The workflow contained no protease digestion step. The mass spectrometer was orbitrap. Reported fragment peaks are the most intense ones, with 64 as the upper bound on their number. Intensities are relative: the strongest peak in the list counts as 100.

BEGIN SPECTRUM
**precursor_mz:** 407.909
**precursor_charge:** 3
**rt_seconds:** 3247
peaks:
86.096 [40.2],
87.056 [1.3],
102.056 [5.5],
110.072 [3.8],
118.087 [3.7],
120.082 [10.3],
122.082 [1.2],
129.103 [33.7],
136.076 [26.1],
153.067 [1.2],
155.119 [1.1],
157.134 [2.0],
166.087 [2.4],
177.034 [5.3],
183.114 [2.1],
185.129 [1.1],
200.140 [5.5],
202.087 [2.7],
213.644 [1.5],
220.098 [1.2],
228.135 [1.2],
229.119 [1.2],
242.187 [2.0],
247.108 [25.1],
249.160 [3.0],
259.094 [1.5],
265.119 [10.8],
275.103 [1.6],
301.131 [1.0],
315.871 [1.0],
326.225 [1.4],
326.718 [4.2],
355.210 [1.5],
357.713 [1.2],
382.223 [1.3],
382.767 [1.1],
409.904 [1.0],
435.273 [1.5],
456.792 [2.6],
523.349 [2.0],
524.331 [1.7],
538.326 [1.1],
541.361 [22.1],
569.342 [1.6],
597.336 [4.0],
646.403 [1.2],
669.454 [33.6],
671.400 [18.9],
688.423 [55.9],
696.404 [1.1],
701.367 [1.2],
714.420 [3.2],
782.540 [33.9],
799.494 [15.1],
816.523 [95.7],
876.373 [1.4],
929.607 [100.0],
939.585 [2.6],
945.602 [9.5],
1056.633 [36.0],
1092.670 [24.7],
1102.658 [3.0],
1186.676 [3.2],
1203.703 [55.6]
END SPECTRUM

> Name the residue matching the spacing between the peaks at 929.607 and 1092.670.
The gap is 163.063, which matches tyrosine (Y), residue mass 163.063.

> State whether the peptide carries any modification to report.
Nope.

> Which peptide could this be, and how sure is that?
#1 EYIKPRLRF | 99%

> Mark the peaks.
166.09 y(1)
435.27 y(3)
688.42 y(5)
816.52 y(6)
929.61 y(7)
1092.67 y(8)
1056.63 b(8)
671.40 y(5)-NH3
799.49 y(6)-NH3
456.79 y(7)-NH3++
538.33 y(8)-NH3++
275.10 b(2)-H2O
102.06 a(1)
265.12 a(2)
242.19 internal IK
523.35 internal PRLR
86.10 L/I immonium
120.08 F immonium
136.08 Y immonium